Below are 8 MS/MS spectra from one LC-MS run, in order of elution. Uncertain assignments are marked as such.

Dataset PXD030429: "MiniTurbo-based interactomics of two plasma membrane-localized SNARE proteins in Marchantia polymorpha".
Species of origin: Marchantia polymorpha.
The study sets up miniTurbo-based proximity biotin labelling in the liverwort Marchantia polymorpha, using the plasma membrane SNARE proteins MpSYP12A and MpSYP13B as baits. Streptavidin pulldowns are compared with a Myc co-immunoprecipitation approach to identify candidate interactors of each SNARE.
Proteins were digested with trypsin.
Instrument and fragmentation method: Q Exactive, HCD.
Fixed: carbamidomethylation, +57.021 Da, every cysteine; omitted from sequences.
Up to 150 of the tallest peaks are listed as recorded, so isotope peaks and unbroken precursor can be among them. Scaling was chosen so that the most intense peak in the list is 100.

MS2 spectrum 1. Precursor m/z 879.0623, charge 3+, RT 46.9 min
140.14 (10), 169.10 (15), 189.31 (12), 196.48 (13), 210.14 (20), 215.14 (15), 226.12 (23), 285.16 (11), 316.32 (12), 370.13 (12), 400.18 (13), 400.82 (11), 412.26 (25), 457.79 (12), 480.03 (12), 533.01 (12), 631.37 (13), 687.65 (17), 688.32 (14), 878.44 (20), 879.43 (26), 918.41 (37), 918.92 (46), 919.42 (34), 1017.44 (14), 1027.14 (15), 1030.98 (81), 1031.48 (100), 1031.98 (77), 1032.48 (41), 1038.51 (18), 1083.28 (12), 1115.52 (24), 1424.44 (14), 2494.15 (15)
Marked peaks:
631.37,y5
1038.51,y8
918.41,y16^2+
1030.98,y19^2+
226.12,internal GPA
918.92,y16^2+ isotope
919.42,y16^2+ 2nd isotope
1031.48,y19^2+ isotope
1031.98,y19^2+ 2nd isotope
1032.48,y19^2+ 3rd isotope
Call: SSSSGPAPGAPGADQEAEYEDVKEQK as its M+1 isotope
Chance of being right: 55%

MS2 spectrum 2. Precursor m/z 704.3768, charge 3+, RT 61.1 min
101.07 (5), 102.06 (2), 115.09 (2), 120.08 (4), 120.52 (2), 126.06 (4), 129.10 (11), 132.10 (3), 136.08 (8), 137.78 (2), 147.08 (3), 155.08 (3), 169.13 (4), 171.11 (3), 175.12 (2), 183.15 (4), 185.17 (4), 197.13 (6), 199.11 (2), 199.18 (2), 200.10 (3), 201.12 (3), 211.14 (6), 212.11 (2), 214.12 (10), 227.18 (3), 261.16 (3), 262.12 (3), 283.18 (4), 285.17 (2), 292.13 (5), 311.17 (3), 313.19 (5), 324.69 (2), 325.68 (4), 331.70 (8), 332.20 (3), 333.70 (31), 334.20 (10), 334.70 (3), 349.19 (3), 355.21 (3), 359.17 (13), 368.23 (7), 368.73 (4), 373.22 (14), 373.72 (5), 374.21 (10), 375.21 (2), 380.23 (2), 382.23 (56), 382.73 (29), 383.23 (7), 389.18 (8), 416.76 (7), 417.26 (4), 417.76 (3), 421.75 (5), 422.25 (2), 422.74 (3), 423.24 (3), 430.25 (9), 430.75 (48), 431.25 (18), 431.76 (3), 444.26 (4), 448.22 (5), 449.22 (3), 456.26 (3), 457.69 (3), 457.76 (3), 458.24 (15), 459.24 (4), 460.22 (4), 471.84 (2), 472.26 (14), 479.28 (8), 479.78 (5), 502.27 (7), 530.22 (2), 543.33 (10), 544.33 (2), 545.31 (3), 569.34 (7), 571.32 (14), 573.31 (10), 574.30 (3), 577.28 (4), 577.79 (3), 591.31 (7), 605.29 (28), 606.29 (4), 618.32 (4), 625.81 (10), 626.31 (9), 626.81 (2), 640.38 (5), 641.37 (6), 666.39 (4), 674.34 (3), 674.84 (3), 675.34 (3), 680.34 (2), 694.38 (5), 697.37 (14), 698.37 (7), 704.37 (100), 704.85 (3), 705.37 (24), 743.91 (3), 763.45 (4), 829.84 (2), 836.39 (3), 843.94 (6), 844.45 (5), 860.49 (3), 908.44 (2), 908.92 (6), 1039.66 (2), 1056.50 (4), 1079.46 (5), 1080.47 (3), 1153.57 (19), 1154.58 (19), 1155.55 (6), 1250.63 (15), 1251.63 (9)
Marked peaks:
697.37,y5
349.19,y5^2+
1056.50,y9
1153.57,y10
577.28,y10^2+
1250.63,y11
625.81,y11^2+
674.34,y12^2+
199.11,b2
456.26,b4
569.34,b5
285.17,b5^2+
666.39,b6
333.70,b6^2+
763.45,b7
382.23,b7^2+
860.49,b8
430.75,b8^2+
479.28,b9^2+
680.34,y5-NH3
448.22,y7-NH3^2+
324.69,b6-H2O^2+
373.22,b7-H2O^2+
421.75,b8-H2O^2+
591.31,b12-NH3^2+
171.11,a2
155.08,internal PG
169.13,internal PV-CO
183.15,internal LP-CO
197.13,internal PV
211.14,internal LP
355.21,internal PTR
101.07,Q immonium
136.08,Y immonium
334.20,b6^2+ isotope
334.70,b6^2+ 2nd isotope
373.72,b7-H2O^2+ isotope
382.73,b7^2+ isotope
383.23,b7^2+ 2nd isotope
431.25,b8^2+ isotope
431.76,b8^2+ 2nd isotope
479.78,b9^2+ isotope
626.31,y11^2+ isotope
626.81,y11^2+ 2nd isotope
674.84,y12^2+ isotope
675.34,y12^2+ 2nd isotope
698.37,y5 isotope
1154.58,y10 isotope
1251.63,y11 isotope
Call: TPTRLPPPPPGSSQPVYRY as its M+1 isotope
Chance of being right: 99%
Monoisotopic mass: 2109.1007 Da
Backbone bonds with an ion: 9 of 18

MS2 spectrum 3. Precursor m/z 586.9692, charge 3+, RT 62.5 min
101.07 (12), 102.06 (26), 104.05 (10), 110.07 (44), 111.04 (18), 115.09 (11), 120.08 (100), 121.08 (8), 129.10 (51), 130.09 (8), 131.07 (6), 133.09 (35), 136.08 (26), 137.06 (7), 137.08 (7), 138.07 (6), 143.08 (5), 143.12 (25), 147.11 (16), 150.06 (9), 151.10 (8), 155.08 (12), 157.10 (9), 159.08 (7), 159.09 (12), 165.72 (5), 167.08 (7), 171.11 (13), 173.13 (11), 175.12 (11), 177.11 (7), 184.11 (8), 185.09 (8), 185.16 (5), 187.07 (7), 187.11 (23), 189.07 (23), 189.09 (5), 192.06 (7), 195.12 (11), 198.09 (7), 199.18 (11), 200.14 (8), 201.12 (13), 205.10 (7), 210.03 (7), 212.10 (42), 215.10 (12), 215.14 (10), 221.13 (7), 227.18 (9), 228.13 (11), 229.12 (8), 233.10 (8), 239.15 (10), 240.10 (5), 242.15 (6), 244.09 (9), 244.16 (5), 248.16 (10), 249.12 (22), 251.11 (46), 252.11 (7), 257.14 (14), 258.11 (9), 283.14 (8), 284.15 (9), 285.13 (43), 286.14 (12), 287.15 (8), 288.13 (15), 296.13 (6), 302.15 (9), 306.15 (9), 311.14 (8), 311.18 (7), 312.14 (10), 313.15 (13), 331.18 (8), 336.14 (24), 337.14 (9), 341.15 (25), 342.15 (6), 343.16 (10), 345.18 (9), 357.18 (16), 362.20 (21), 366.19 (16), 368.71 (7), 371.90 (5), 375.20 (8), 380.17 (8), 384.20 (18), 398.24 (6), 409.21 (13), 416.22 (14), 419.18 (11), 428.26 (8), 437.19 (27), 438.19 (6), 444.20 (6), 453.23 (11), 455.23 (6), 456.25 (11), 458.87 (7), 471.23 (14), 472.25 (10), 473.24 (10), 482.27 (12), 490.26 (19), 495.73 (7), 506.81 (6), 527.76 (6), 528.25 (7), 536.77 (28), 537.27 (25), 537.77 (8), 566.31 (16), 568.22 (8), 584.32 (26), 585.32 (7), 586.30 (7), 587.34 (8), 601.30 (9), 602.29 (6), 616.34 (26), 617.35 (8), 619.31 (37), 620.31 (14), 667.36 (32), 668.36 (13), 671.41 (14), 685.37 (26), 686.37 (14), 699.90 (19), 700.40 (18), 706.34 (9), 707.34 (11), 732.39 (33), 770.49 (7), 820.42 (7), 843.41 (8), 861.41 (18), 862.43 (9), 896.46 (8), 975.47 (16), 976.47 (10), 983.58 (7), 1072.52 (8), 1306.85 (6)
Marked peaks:
147.11,y1
248.16,y2
362.20,y3
490.26,y4
619.31,y5
732.39,y6
975.47,y8
1072.52,y9
536.77,y9^2+
285.13,b2
384.20,b3
471.23,b4
584.32,b5
685.37,b6
896.46,b8
129.10,y1-H2O
130.09,y1-NH3
345.18,y3-NH3
472.25,y4-H2O
473.24,y4-NH3
601.30,y5-H2O
843.41,y7-H2O
527.76,y9-H2O^2+
528.25,y9-NH3^2+
366.19,b3-H2O
453.23,b4-H2O
566.31,b5-H2O
667.36,b6-H2O
257.14,a2
586.30,p^3+
341.15,internal PNE
357.18,internal NEL
101.07,Q immonium
102.06,E immonium
110.07,H immonium
120.08,F immonium
121.08,F immonium isotope
286.14,b2 isotope
342.15,internal PNE isotope
537.27,y9^2+ isotope
537.77,y9^2+ 2nd isotope
620.31,y5 isotope
668.36,b6-H2O isotope
686.37,b6 isotope
976.47,y8 isotope
Call: HFVSLTPNELEQNTK as its M+2 isotope
Chance of being right: 99%
Monoisotopic mass: 1755.8792 Da
Backbone bonds with an ion: 13 of 14

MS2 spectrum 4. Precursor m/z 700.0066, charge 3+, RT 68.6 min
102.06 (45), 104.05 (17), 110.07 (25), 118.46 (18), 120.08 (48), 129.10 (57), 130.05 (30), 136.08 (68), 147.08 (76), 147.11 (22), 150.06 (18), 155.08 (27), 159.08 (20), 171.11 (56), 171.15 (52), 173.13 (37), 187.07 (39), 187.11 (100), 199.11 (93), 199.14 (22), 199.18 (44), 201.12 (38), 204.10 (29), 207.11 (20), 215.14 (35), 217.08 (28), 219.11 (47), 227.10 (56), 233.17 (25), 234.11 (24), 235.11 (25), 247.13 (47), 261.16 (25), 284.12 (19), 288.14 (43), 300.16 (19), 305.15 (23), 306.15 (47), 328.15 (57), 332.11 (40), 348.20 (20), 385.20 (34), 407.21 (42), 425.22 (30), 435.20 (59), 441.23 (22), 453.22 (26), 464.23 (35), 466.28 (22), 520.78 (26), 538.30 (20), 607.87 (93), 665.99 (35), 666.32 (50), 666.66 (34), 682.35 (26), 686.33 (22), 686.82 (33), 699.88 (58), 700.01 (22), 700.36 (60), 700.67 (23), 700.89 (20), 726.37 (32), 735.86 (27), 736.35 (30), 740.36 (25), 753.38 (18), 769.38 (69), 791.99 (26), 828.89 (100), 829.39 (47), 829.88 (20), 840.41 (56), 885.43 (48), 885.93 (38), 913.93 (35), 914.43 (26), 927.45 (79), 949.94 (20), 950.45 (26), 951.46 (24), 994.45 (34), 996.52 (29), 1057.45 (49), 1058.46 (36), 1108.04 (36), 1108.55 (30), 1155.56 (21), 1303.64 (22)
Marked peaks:
147.11,y1
466.28,y3
682.35,y5
769.38,y6
385.20,y6^2+
840.41,y7
927.45,y8
464.23,y8^2+
520.78,y9^2+
1155.56,y10
686.33,y12^2+
735.86,y13^2+
828.89,y15^2+
885.43,y16^2+
949.94,y17^2+
665.99,y18^3+
199.11,b2
328.15,b3
441.23,b4
726.37,b7
1057.45,b10
129.10,y1-H2O
171.11,a2
300.16,a3
332.11,internal SED
102.06,E immonium
136.08,Y immonium
666.32,y18^3+ isotope
666.66,y18^3+ 2nd isotope
686.82,y12^2+ isotope
885.93,y16^2+ isotope
1058.46,b10 isotope
Call: TPELGEVSEDLSASSEYRK as its M+1 isotope
Chance of being right: 99%
Monoisotopic mass: 2095.9910 Da
Backbone bonds with an ion: 14 of 18

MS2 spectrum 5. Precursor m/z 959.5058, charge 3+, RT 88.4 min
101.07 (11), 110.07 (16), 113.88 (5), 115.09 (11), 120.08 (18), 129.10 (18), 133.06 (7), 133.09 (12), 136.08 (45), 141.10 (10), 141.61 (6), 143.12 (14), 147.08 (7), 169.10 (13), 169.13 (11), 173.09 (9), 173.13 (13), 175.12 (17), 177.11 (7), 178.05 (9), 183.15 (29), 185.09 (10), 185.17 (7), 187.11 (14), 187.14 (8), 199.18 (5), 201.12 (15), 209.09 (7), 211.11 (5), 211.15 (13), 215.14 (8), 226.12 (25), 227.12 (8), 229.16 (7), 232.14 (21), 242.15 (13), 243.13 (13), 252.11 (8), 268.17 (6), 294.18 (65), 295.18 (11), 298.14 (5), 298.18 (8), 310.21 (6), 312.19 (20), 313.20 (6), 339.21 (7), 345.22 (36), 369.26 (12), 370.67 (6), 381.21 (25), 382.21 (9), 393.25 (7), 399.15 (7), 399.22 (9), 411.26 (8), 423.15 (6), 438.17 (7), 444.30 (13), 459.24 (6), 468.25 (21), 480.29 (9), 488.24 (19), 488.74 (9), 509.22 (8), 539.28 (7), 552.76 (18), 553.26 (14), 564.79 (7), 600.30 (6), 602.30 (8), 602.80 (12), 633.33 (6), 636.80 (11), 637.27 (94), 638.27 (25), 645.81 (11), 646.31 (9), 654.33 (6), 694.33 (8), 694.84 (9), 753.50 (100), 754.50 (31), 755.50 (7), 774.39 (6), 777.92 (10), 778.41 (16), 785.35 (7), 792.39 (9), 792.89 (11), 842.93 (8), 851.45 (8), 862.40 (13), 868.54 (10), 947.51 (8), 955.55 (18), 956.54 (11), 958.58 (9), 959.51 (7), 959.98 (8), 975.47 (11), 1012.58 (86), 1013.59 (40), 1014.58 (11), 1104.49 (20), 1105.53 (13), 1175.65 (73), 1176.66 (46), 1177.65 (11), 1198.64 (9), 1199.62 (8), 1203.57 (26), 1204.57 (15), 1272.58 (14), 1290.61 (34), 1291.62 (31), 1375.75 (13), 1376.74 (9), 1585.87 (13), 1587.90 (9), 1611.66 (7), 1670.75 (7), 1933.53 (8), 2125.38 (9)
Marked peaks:
175.12,y1
232.14,y2
345.22,y3
444.30,y4
753.50,y7
868.54,y8
955.55,y9
1012.58,y10
1175.65,y11
1375.75,y13
252.11,b2
438.17,b4
509.22,b5
637.27,b6
862.40,b8
975.47,b9
488.24,b9^2+
1104.49,b10
552.76,b10^2+
1203.57,b11
602.30,b11^2+
1290.61,b12
645.81,b12^2+
694.33,b13^2+
1272.58,b12-H2O
636.80,b12-H2O^2+
792.39,b15-H2O^2+
792.89,b15-NH3^2+
169.10,internal VS-H2O
173.13,internal TV-CO
183.15,internal PI-CO
185.09,internal SP
187.11,internal VS
187.14,internal IT-CO
201.12,internal TV
211.15,internal PI
215.14,internal IT
226.12,internal QP
242.15,internal QL
243.13,internal LE
294.18,internal PIT-H2O
298.18,internal SPI
312.19,internal PIT
339.21,internal PQL
399.22,internal SPIT
411.26,internal PITV
468.25,internal PQLE
101.07,Q immonium
110.07,H immonium
136.08,Y immonium
227.12,internal QP isotope
295.18,internal PIT-H2O isotope
313.20,internal PIT isotope
488.74,b9^2+ isotope
553.26,b10^2+ isotope
602.80,b11^2+ isotope
638.27,b6 isotope
646.31,b12^2+ isotope
694.84,b13^2+ isotope
754.50,y7 isotope
755.50,y7 2nd isotope
956.54,y9 isotope
1013.59,y10 isotope
1176.66,y11 isotope
1204.57,b11 isotope
1291.62,b12 isotope
1376.74,y13 isotope
Call: HNGEAQPQLEVSPITVYGSDPVLVLGR as its M+1 isotope
Chance of being right: 99%
Monoisotopic mass: 2874.4876 Da
Backbone bonds with an ion: 20 of 26

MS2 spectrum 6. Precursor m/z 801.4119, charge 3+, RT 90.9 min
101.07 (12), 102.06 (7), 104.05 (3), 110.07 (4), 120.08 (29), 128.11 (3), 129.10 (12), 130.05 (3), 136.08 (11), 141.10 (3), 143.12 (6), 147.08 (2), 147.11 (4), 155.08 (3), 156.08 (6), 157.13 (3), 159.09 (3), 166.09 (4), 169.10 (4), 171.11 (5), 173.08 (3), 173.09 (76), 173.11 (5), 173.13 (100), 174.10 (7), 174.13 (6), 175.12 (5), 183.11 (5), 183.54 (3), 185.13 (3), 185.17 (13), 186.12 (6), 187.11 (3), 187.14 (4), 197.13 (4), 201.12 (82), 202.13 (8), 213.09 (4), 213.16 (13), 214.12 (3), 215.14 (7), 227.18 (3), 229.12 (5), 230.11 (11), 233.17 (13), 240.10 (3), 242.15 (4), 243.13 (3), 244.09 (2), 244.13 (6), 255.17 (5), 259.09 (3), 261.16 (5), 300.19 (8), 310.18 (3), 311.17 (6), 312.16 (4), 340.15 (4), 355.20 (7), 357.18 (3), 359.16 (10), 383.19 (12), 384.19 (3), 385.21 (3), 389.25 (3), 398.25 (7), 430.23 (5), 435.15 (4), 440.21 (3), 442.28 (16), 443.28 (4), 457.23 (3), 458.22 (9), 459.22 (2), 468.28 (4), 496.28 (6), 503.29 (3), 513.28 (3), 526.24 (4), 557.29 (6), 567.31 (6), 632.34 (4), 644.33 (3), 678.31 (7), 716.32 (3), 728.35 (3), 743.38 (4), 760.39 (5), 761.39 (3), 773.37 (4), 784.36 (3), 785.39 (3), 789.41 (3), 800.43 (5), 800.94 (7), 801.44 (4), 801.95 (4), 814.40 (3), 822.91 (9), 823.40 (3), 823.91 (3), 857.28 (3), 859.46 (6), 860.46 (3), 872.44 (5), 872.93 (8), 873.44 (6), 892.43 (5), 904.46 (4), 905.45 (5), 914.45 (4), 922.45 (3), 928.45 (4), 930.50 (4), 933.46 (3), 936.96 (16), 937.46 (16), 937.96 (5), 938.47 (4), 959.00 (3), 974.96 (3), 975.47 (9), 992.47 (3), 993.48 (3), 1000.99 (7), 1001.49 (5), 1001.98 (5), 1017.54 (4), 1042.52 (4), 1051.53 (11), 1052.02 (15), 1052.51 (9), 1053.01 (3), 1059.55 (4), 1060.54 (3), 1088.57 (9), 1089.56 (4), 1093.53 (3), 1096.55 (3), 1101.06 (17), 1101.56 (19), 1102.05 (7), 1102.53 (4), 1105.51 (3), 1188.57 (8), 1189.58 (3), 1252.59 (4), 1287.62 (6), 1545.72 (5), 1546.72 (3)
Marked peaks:
147.11,y1
389.25,y4
503.29,y5
632.34,y6
760.39,y7
859.46,y8
430.23,y8^2+
930.50,y9
1059.55,y10
1188.57,y11
644.33,y12^2+
1545.72,y14
773.37,y14^2+
822.91,y15^2+
872.44,y16^2+
936.96,y17^2+
1000.99,y18^2+
1051.53,y19^2+
1101.06,y20^2+
201.12,b2
300.19,b3
129.10,y1-H2O
743.38,y7-NH3
457.23,y9-NH3^2+
1042.52,y10-NH3
814.40,y15-NH3^2+
928.45,y17-NH3^2+
992.47,y18-NH3^2+
183.11,b2-H2O
1096.55,b10-H2O
173.13,a2
357.18,internal QEV
359.16,internal TQE
458.22,internal VTQE
101.07,Q immonium
102.06,E immonium
174.13,a2 isotope
202.13,b2 isotope
860.46,y8 isotope
937.46,y17^2+ isotope
937.96,y17^2+ 2nd isotope
938.47,y17^2+ 3rd isotope
1001.49,y18^2+ isotope
1052.02,y19^2+ isotope
1060.54,y10 isotope
1101.56,y20^2+ isotope
1189.58,y11 isotope
1546.72,y14 isotope
Call: TVVTQEVVEEVEEAVQENGGKK as its M+1 isotope
Chance of being right: 99%
Monoisotopic mass: 2400.2020 Da
Backbone bonds with an ion: 17 of 21

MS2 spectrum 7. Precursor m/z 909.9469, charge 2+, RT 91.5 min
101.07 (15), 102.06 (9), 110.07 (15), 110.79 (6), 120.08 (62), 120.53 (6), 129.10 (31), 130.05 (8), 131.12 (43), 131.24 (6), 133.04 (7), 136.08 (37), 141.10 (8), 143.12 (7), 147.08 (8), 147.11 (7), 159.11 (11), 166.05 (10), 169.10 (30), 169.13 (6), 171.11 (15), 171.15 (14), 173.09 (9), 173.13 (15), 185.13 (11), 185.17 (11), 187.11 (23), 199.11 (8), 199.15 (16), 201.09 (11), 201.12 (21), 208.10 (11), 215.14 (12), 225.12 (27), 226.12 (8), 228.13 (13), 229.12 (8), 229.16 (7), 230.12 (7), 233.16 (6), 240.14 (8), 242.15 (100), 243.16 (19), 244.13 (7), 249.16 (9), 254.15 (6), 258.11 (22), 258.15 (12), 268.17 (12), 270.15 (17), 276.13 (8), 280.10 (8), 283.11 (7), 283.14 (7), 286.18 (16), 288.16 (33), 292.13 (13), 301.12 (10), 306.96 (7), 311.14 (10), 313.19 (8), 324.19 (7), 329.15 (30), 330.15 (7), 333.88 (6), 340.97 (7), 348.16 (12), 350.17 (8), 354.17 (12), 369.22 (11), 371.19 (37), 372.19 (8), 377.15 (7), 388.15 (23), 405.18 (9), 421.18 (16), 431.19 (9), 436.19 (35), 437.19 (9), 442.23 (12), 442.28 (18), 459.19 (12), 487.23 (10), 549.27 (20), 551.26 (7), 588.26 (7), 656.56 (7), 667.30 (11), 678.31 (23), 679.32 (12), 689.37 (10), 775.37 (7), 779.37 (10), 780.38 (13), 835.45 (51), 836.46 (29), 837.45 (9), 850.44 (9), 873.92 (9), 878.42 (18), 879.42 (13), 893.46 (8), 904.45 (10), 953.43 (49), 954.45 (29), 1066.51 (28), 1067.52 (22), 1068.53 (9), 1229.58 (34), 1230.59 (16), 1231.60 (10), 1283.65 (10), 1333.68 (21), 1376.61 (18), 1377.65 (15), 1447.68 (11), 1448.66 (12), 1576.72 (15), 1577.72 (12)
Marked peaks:
147.11,y1
436.19,y3
549.27,y4
678.31,y5
953.43,y7
1066.51,y8
1229.58,y9
1447.68,y11
1576.72,y12
242.15,b2
371.19,b3
442.23,b4
129.10,y1-H2O
258.15,y2-H2O
225.12,b2-NH3
354.17,b3-NH3
329.15,internal QEA
330.15,internal EAF-H2O
348.16,internal EAF
405.18,internal FQE
101.07,Q immonium
102.06,E immonium
120.08,F immonium
133.04,C(cam) immonium
136.08,Y immonium
243.16,b2 isotope
372.19,b3 isotope
437.19,y3 isotope
679.32,y5 isotope
1067.52,y8 isotope
1068.53,y8 2nd isotope
1230.59,y9 isotope
1231.60,y9 2nd isotope
1577.72,y12 isotope
Call: IQEAFYIFQELCEK as its M+1 isotope
Chance of being right: 99%
Monoisotopic mass: 1816.8706 Da
Backbone bonds with an ion: 10 of 13

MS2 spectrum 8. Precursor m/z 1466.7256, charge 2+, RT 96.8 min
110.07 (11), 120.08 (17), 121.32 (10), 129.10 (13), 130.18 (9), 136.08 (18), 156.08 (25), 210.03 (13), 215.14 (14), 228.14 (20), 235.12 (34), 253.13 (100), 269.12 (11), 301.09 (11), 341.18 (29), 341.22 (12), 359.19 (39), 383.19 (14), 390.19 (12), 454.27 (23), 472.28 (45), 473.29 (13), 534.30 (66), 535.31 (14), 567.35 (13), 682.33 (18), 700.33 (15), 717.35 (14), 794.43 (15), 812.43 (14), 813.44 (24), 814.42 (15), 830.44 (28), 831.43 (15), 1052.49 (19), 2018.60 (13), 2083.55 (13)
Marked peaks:
156.08,y1
253.13,y2
534.30,y5
794.43,y7
359.19,b4
472.28,b5
830.44,b8
235.12,y2-H2O
341.18,b4-H2O
454.27,b5-H2O
567.35,b6-H2O
812.43,b8-H2O
215.14,internal TL
228.14,internal IN
269.12,internal PGN
341.22,internal IIN
110.07,H immonium
831.43,b8 isotope
Call: GSTLIINMPGNPNAVAECLDALM(+15.99)PALPH
Chance of being right: 90%
Monoisotopic mass: 2931.4293 Da
Mass error: +2.5 ppm
Backbone bonds with an ion: 7 of 27